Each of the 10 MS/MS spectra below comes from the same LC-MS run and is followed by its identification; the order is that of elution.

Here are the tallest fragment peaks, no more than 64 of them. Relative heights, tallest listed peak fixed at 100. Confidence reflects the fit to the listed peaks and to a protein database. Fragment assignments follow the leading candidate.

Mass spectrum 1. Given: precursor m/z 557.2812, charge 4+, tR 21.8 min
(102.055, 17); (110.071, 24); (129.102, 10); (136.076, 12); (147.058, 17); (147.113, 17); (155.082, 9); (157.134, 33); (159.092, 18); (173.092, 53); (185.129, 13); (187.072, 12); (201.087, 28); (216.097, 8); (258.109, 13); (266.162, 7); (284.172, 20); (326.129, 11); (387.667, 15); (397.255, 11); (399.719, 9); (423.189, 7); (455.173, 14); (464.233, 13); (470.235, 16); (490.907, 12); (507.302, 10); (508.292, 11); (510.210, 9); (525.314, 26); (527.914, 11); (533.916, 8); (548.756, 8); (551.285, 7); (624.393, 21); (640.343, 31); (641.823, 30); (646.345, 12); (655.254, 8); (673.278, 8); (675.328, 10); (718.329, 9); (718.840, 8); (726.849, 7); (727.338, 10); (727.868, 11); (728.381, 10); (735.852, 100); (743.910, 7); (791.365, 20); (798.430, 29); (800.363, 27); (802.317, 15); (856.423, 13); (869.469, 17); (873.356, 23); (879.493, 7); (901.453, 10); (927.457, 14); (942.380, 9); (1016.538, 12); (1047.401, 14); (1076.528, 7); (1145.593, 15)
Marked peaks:
147.113	y1
470.235	y4
640.343	y6
1076.528	y9
727.868	y13^2
185.129	b2
129.102	y1-H2O
157.134	a2
102.055	immonium E
110.071	immonium H
136.076	immonium Y
159.092	immonium W
Proposed peptide: ALEENSKAHGISYWGLGHEK (90%)

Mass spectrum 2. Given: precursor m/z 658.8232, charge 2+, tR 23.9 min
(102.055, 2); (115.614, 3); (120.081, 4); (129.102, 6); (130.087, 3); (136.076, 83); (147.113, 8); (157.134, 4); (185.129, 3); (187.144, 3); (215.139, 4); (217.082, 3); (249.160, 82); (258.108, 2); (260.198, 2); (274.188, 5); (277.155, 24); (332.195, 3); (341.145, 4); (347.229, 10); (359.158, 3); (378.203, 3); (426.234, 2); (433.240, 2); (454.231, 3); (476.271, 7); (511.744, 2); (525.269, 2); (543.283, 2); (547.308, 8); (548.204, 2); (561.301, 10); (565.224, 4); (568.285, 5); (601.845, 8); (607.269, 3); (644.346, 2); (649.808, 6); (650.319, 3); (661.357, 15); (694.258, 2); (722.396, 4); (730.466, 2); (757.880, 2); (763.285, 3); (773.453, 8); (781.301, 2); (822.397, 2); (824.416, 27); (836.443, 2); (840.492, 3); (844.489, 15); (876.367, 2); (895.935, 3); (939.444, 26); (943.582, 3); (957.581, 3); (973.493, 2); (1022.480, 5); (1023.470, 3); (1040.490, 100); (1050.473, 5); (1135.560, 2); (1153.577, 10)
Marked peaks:
147.113	y1
260.198	y2
347.229	y3
476.271	y4
547.308	y5
661.357	y6
824.416	y7
939.444	y8
1040.490	y9
1153.577	y10
277.155	b2
378.203	b3
129.102	y1-H2O
130.087	y1-NH3
1022.480	y9-H2O
1023.470	y9-NH3
511.744	y9-H2O^2
1135.560	y10-H2O
568.285	y10-H2O^2
249.160	a2
187.144	int(LT-CO)
215.139	int(LT)
217.082	int(TD)
102.055	immonium E
136.076	immonium Y
Proposed peptide: YLTDYNAESIK (99%)

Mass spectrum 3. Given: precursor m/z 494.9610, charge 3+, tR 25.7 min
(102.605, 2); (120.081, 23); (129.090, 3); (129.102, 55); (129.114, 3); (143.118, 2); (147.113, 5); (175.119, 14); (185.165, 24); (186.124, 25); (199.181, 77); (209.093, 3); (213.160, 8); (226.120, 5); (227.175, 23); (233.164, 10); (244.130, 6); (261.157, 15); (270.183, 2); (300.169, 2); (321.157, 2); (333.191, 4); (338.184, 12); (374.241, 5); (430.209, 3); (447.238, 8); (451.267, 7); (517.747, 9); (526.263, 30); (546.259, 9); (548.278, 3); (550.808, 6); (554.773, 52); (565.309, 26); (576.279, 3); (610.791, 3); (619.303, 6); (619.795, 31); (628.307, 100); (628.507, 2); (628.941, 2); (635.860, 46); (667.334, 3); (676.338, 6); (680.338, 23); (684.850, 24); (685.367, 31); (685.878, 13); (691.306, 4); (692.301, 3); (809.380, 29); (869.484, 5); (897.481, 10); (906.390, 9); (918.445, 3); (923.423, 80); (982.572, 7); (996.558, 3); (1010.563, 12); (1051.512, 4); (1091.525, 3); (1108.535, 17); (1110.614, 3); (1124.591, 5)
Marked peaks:
147.113	y1
261.157	y2
374.241	y3
550.808	y10^2
635.860	y12^2
213.160	b2
270.183	b3
996.558	b10
129.102	y1-H2O
244.130	y2-NH3
185.165	a2
129.114	immonium R
Proposed peptide: IVGIIDRDGGIINK (90%)

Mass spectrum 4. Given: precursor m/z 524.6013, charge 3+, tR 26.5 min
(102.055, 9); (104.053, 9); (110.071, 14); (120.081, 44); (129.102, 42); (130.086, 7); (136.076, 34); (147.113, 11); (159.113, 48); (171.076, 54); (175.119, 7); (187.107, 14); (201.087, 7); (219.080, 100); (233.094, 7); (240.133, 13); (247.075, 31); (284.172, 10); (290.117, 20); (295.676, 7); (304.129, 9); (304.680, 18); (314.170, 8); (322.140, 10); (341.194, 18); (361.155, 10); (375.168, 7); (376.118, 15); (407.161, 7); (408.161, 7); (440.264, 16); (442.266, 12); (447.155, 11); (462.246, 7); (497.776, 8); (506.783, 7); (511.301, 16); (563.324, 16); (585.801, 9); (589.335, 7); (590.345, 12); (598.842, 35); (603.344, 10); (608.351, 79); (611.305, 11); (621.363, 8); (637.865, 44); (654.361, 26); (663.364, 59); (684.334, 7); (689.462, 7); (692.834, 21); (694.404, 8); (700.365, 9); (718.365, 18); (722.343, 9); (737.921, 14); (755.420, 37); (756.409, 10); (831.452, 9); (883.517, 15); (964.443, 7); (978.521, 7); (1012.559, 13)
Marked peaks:
147.113	y1
284.172	y2
341.194	y3
440.264	y4
511.301	y5
608.351	y6
304.680	y6^2
755.420	y7
883.517	y8
442.266	y8^2
1012.559	y9
506.783	y9^2
563.324	y10^2
598.842	y11^2
663.364	y12^2
247.075	b2
376.118	b3
447.155	b4
964.443	b8
129.102	y1-H2O
130.086	y1-NH3
497.776	y9-H2O^2
654.361	y12-H2O^2
219.080	a2
201.087	int(EA)
314.170	int(EAL)
462.246	int(PAVGH)
102.055	immonium E
104.053	immonium M
110.071	immonium H
120.081	immonium F
Proposed peptide: DMEALEKFPAVGHK (99%)

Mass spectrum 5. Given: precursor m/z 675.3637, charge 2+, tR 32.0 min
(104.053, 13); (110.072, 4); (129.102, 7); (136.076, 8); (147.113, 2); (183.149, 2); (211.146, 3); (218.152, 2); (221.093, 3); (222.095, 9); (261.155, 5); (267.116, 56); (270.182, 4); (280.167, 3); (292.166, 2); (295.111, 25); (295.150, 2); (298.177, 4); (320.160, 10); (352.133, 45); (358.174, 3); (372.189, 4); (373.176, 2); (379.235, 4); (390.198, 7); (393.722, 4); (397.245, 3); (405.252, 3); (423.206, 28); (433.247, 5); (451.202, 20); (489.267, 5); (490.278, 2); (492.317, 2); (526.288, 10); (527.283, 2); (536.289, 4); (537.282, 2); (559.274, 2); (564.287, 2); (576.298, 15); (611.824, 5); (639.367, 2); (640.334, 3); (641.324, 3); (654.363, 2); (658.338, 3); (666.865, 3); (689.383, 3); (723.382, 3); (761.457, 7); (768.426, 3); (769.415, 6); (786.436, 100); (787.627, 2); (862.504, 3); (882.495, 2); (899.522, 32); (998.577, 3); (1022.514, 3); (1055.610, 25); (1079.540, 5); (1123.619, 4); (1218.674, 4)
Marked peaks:
147.113	y1
261.155	y2
390.198	y3
489.267	y4
576.298	y5
689.383	y6
786.436	y7
393.722	y7^2
899.522	y8
1055.610	y10
1218.674	y11
295.111	b2
352.133	b3
451.202	b4
564.287	b5
129.102	y1-H2O
372.189	y3-H2O
373.176	y3-NH3
559.274	y5-NH3
768.426	y7-H2O
769.415	y7-NH3
882.495	y8-NH3
267.116	a2
423.206	a4
536.289	a5
183.149	int(IP-CO)
211.146	int(IP)
221.093	int(YG)
270.182	int(GVI)
280.167	int(PIS-H2O)
298.177	int(PIS)
320.160	int(YGV)
397.245	int(PISV)
433.247	int(YGVI)
526.288	int(PISVE)
640.334	int(PISVEN)
104.053	immonium M
136.076	immonium Y
Proposed peptide: MYGVIPISVENK (99%)

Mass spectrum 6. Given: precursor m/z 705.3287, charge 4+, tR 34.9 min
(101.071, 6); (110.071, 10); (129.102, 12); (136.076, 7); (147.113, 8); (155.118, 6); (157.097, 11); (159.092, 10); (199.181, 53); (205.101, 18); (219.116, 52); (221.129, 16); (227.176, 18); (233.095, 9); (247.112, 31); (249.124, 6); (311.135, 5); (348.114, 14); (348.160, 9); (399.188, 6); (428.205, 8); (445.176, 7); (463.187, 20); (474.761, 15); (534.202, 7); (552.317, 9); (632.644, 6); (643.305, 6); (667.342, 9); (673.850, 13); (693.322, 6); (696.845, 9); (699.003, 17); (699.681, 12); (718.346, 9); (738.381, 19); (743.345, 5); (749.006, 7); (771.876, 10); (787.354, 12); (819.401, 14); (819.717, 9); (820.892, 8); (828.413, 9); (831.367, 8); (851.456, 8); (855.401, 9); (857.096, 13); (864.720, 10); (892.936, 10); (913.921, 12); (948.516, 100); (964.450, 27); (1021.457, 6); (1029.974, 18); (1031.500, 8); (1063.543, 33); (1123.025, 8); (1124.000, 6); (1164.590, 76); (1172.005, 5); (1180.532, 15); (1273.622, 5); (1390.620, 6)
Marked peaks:
147.113	y1
718.346	y6
855.401	y7
428.205	y7^2
1390.620	y12
820.892	y14^2
913.921	y16^2
964.450	y17^2
643.305	y17^3
1029.974	y18^2
1123.025	y19^2
749.006	y19^3
1180.532	y20^2
787.354	y20^3
864.720	y22^3
227.176	b2
129.102	y1-H2O
743.345	y13-H2O^2
1021.457	y18-NH3^2
1172.005	y20-NH3^2
199.181	a2
534.202	int(TMDW)
101.071	immonium Q
110.071	immonium H
159.092	immonium W
Proposed peptide: IITMDWMTGEHLSEFTAHNTNQNK (90%)
Apparently also in the isolation window: M(ox)VTDPIADYLTR (2+, m/z 705.85): b2 247.112, b3 348.160, b4 463.187, y4 552.317, y5 667.342, y6 738.381, y8 948.516, y9 1063.543, y10 1164.590

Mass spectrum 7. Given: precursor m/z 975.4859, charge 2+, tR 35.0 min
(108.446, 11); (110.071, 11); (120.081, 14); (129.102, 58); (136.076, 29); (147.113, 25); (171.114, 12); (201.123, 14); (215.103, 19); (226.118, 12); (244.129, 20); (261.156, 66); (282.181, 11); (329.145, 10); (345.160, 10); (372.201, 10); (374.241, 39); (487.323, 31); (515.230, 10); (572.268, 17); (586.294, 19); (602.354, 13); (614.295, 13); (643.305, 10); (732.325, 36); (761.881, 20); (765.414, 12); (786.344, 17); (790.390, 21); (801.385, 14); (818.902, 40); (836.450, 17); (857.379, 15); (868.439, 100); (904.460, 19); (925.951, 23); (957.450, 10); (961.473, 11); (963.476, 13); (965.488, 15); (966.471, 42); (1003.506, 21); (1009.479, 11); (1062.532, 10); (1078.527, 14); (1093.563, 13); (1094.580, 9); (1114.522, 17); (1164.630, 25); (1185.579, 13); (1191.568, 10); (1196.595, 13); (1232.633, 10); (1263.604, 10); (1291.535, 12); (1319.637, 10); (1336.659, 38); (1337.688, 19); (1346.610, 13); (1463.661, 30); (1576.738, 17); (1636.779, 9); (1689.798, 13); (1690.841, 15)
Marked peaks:
147.113	y1
261.156	y2
374.241	y3
487.323	y4
602.354	y5
765.414	y6
836.450	y7
965.488	y8
1164.630	y10
1336.659	y12
761.881	y13^2
790.390	y14^2
1636.779	y15
818.902	y15^2
868.439	y16^2
925.951	y17^2
215.103	b2
614.295	b6
786.344	b8
857.379	b9
1114.522	b11
1463.661	b14
732.325	b14^2
1576.738	b15
1689.798	b16
129.102	y1-H2O
244.129	y2-NH3
1319.637	y12-NH3
586.294	a6
966.471	precursor-H2O^2
329.145	int(DVGG)
136.076	immonium Y
Proposed peptide: VDVGGWGDAKEAYDILNK (99%)

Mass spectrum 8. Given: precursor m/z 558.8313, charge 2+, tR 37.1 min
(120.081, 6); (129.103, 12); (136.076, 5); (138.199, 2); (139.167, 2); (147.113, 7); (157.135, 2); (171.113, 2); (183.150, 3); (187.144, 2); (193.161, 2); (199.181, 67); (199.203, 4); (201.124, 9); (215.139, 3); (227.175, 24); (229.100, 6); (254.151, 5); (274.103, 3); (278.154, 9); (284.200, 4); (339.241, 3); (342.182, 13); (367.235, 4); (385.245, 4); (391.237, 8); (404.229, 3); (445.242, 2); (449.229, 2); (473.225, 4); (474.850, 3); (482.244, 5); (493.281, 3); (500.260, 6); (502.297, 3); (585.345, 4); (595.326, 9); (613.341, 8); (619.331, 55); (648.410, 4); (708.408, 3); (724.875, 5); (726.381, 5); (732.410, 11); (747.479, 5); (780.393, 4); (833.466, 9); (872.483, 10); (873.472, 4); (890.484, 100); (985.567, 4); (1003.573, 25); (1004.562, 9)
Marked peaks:
147.113	y1
278.154	y2
391.237	y3
619.331	y5
732.410	y6
833.466	y7
890.484	y8
1003.573	y9
227.175	b2
284.200	b3
385.245	b4
129.103	y1-H2O
872.483	y8-H2O
985.567	y9-H2O
493.281	y9-H2O^2
367.235	b4-H2O
708.408	b7-H2O
199.181	a2
171.113	int(LG)
187.144	int(TL-CO)
215.139	int(TL)
229.100	int(PM)
473.225	int(PMIM)
Proposed peptide: ILGTLPMIMK (99%)

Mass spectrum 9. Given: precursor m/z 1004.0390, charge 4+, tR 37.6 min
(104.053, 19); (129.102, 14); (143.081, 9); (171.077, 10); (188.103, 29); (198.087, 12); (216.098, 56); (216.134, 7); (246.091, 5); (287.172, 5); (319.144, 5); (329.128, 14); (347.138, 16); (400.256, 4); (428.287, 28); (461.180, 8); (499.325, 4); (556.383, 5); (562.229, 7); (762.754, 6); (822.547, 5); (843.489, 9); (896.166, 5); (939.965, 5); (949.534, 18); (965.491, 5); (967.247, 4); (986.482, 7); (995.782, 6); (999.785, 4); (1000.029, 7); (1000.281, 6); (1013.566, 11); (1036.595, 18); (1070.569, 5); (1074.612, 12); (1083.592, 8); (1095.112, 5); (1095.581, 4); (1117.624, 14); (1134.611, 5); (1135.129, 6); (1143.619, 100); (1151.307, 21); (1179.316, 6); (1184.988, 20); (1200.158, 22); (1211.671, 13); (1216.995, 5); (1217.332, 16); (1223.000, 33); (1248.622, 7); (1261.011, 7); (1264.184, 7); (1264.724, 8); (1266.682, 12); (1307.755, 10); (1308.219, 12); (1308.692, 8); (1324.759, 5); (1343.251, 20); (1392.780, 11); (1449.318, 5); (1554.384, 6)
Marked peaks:
428.287	y4
556.383	y5
1083.592	y9
1324.759	y11
843.489	y14^2
949.534	y16^2
1013.566	y18^2
1143.619	y20^2
762.754	y20^3
1200.158	y21^2
1343.251	y24^2
1392.780	y25^2
1449.318	y26^2
1554.384	y28^2
1036.595	y28^3
1074.612	y29^3
1117.624	y30^3
1151.307	y31^3
1184.988	y32^3
1223.000	y33^3
1266.682	y34^3
216.098	b2
347.138	b3
461.180	b4
562.229	b5
129.102	y1-H2O
1307.755	y11-NH3
1134.611	y20-H2O^2
198.087	b2-H2O
329.128	b3-H2O
188.103	a2
319.144	a3
999.785	precursor-NH3^4
216.134	int(SK)
246.091	int(MN)
287.172	int(ASK)
400.256	int(ASKL)
104.053	immonium M
1000.029	precursor-NH3^4 isotope
1000.281	precursor-NH3^4 2nd isotope
Proposed peptide: NTMNTTENPLLVASKLPYGAPDFTLIKNEHFKPALK (99%)

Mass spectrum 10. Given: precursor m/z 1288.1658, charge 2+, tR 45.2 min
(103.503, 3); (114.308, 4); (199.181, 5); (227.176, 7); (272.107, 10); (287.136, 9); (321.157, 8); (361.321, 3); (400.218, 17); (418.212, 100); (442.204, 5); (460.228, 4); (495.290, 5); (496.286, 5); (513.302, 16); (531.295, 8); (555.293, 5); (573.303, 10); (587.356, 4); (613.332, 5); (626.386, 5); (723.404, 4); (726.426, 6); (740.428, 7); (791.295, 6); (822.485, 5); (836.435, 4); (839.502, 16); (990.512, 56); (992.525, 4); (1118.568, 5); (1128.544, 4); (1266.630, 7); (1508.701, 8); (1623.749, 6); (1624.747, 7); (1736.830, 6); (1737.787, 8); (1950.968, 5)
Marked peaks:
321.157	y2
418.212	y3
531.295	y4
836.435	y7
990.512	y9
1118.568	y10
1508.701	y13
1623.749	y14
1736.830	y15
227.176	b2
513.302	b5
626.386	b6
740.428	b7
839.502	b8
495.290	b5-H2O
723.404	b7-NH3
199.181	a2
272.107	int(PC[+71.0371])
287.136	int(SQA)
400.218	int(ISQA)
573.303	int(PGGFTI)
1624.747	y14 isotope
Proposed peptide: LISQAINVLDENFQPGGFTIPC[+71.0371]K (90%)

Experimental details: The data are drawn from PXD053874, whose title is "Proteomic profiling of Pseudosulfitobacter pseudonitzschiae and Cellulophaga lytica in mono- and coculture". Species listed for the study: Cellulophaga lytica and Pseudosulfitobacter pseudonitzschiae. Conditions of this sample: material: cells from agar colonies; medium: RMAR agar (1.2% agar). Proteolytic enzyme: trypsin. The instrument was Orbitrap Exploris 480, and the fragmentation method was HCD.